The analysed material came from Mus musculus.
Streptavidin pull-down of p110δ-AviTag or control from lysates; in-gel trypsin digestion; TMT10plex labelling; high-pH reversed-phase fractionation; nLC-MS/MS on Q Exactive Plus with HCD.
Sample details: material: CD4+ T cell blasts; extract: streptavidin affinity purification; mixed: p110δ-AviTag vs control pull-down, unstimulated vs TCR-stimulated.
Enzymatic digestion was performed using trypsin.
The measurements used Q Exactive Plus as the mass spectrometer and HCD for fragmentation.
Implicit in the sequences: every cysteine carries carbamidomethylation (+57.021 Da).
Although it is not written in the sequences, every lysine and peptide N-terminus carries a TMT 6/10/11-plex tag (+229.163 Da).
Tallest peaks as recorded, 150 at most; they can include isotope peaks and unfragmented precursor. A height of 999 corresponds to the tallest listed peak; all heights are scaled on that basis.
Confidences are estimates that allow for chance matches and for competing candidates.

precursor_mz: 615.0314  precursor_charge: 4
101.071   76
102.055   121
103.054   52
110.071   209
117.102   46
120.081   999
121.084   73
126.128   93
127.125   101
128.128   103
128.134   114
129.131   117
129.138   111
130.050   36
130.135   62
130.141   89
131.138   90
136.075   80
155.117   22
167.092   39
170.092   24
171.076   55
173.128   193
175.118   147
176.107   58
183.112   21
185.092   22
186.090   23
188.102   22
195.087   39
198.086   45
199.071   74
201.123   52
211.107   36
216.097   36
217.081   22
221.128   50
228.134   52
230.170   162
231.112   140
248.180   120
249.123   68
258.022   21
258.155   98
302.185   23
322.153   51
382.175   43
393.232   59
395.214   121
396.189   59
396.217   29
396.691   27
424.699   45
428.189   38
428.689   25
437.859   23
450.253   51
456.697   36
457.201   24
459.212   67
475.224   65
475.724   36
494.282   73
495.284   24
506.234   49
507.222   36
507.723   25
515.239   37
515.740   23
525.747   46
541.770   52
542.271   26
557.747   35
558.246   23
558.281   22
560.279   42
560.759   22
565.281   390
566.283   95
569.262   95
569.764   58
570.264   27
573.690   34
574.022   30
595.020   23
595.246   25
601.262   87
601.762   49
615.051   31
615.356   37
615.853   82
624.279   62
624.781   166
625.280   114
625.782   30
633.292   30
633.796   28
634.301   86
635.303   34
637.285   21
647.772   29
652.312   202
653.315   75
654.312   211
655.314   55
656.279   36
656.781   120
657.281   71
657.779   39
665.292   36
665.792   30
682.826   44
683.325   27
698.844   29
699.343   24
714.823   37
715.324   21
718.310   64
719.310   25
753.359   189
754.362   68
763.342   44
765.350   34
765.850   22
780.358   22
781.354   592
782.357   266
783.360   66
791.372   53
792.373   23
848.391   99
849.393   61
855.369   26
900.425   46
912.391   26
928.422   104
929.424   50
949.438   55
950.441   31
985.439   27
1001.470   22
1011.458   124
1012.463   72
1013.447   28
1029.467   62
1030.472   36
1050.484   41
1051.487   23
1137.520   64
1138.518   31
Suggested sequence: YGDSEFTVQSTTGHCVHM[Oxidation]R
Conf.: confident, 99%
Other contenders: none
PTMs: oxidation on M18
Theoretical neutral mass: 2456.1052 Da
Intensity explained: 84%
Bonds covered: 18 of 18
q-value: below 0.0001
Protein match: Heterogeneous nuclear ribonucleoprotein F (Hnrnpf, Q9Z2X1)
Residues: 276-294
Species: Mus musculus
Measured neutral mass: 2456.096 Da
Stretches of unproven order: none
Explained peaks: 101.071 (immonium Q), 102.055 (immonium E), 110.071 (immonium H), 120.081 (immonium F), 121.084 (immonium F 13C), 126.128 (reporter ion), 127.125 (reporter ion), 128.128 (reporter ion), 128.134 (reporter ion), 129.131 (reporter ion), 129.138 (reporter ion), 130.135 (reporter ion), 130.141 (reporter ion), 131.138 (reporter ion), 136.075 (immonium Y), 167.092 (int(GH-CO)), 173.128 (int(TV-CO)), 175.118 (y1), 183.112 (int(TV-H2O)), 188.102 (int(QS-CO)), 195.087 (int(GH)), 198.086 (int(QS-H2O)), 199.071 (int(SE-H2O)), 201.123 (int(TV)), 216.097 (int(QS)), 217.081 (int(SE)), 221.128 (int(FT-CO)), 228.134 (int(VQ)), 230.170 (intact tag), 231.112 (int(FT-H2O)), 249.123 (int(FT)), 258.155 (y2-CH4SO), 322.153 (y2), 393.232 (b1), 395.214 (y3-CH4SO), 396.189 (y6-CH4SO++), 396.217 (y3-CH4SO 13C), 396.691 (y6-CH4SO++ 13C), 424.699 (y7-CH4SO++), 428.189 (y6++), 428.689 (y6++ 13C), 450.253 (b2), 456.697 (y7++), 457.201 (y7++ 13C), 459.212 (y3), 475.224 (y8-CH4SO++), 475.724 (y8-CH4SO++ 13C), 494.282 (y4-CH4SO), 495.284 (y4-CH4SO 13C), 507.222 (y8++), 507.723 (y8++ 13C), 525.747 (y9-CH4SO++), 557.747 (y9++), 558.246 (y9++ 13C), 558.281 (y4), 565.281 (b3), 566.283 (b3 13C), 569.262 (y10-CH4SO++), 569.764 (y10-CH4SO++ 13C), 570.264 (y10-CH4SO++ 13C2), 601.262 (y10++), 601.762 (y10++ 13C), 633.292 (y11-CH4SO++), 633.796 (y11-CH4SO++ 13C), 634.301 (b4-H2O), 635.303 (b4-H2O 13C), 652.312 (b4), 653.315 (b4 13C), 654.312 (y5-CH4SO), 655.314 (y5-CH4SO 13C), 656.781 (y11-NH3++), 657.281 (y11-NH3++ 13C), 657.779 (y11-NH3++ 13C2), 665.292 (y11++), 665.792 (y11++ 13C), 682.826 (y12-CH4SO++), 683.325 (y12-CH4SO++ 13C), 714.823 (y12++), 715.324 (y12++ 13C), 718.310 (y5), 719.310 (y5 13C), 753.359 (a5), 754.362 (a5 13C), 763.342 (b5-H2O), 765.350 (y13++), 765.850 (y13++ 13C), 781.354 (b5), 782.357 (b5 13C), 783.360 (b5 13C2), 791.372 (y6-CH4SO), 792.373 (y6-CH4SO 13C), 848.391 (y7-CH4SO), 849.393 (y7-CH4SO 13C), 855.369 (y6), 900.425 (a6), 912.391 (y7), 928.422 (b6), 929.424 (b6 13C), 949.438 (y8-CH4SO), 950.441 (y8-CH4SO 13C), 1001.470 (a7), 1011.458 (b7-H2O), 1012.463 (b7-H2O 13C), 1029.467 (b7), 1030.472 (b7 13C), 1050.484 (y9-CH4SO), 1051.487 (y9-CH4SO 13C), 1137.520 (y10-CH4SO), 1138.518 (y10-CH4SO 13C)